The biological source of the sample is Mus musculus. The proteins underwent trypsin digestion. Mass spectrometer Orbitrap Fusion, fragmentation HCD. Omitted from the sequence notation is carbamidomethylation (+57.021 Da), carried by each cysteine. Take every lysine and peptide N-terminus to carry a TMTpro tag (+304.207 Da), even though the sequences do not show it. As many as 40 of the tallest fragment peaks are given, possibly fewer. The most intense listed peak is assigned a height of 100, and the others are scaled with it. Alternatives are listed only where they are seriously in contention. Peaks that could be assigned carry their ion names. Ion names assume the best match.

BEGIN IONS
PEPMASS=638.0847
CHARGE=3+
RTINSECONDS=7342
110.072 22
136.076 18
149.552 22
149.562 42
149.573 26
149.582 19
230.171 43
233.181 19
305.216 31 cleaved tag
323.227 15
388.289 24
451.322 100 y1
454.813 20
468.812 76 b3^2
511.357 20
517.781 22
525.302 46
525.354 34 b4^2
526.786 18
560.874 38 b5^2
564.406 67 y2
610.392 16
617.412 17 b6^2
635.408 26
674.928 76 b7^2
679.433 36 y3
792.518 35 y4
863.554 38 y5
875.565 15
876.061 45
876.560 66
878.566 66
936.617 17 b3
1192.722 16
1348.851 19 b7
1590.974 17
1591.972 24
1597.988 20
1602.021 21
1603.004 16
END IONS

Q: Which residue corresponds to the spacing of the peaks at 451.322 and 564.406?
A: The interval measures 113.084 and matches leucine or isoleucine (L/I), residue mass 113.084.

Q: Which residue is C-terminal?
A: K, lysine.

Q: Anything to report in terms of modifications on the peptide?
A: Negative.

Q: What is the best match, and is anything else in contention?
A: KAQIALDIK (0.99)

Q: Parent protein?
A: Exosome RNA helicase MTR4 (Mtrex, Q9CZU3), residues 823 to 831.

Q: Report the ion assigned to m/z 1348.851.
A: The annotation at m/z 1348.851 is b7, which stands for the first 7 residues (KAQIALD), charge 1+.

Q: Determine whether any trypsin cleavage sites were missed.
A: After K1; 1 in total.

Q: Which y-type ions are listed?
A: y1, y2, y3, y4 and y5.